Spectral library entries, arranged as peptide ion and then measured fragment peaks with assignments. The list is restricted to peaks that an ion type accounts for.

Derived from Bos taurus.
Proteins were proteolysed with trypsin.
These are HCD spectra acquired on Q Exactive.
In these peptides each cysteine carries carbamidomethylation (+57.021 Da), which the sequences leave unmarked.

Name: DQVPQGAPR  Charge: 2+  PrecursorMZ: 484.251
625.342 Th, 100 = y6 | 244.093 Th, 72 = b2 |
175.119 Th, 37 = y1 | 313.174 Th, 20 = y6++ |
227.066 Th, 13 = b2-NH3 | 724.419 Th, 10 = y7 |
343.161 Th, 10 = b3 | 528.294 Th, 10 = y5 |
226.082 Th, 10 = b2-H2O | 256.130 Th, 9 = y5-NH3++ |
272.173 Th, 8 = y2 | 400.229 Th, 8 = y4
Posterior probability: 0.99

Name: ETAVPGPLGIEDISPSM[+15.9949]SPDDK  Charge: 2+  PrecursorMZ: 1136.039
935.942 Th, 100 = y18++ | 1870.887 Th, 29 = y18 |
302.134 Th, 27 = b3 | 903.948 Th, 16 = y18-CH4SO++ |
284.123 Th, 15 = b3-H2O | 979.414 Th, 11 = y9 |
401.205 Th, 10 = b4 | 373.208 Th, 10 = a4 |
535.324 Th, 8 = internal-PGPLGI | 858.909 Th, 8 = y16++ |
365.219 Th, 8 = internal-PGPL | 985.474 Th, 7 = y19++ |
1336.571 Th, 6 = y12 | 147.113 Th, 6 = y1 |
1092.483 Th, 6 = y10 | 1506.656 Th, 6 = y14 |
474.221 Th, 6 = y4 | 422.240 Th, 6 = internal-PGPLG |
561.255 Th, 5 = y5 | 1207.534 Th, 4 = y11 |
262.141 Th, 4 = y2 | 927.431 Th, 4 = y18-NH3++ |
213.085 Th, 3 = b2-H2O | 173.092 Th, 3 = internal-TA |
383.193 Th, 3 = b4-H2O
Posterior probability: 0.99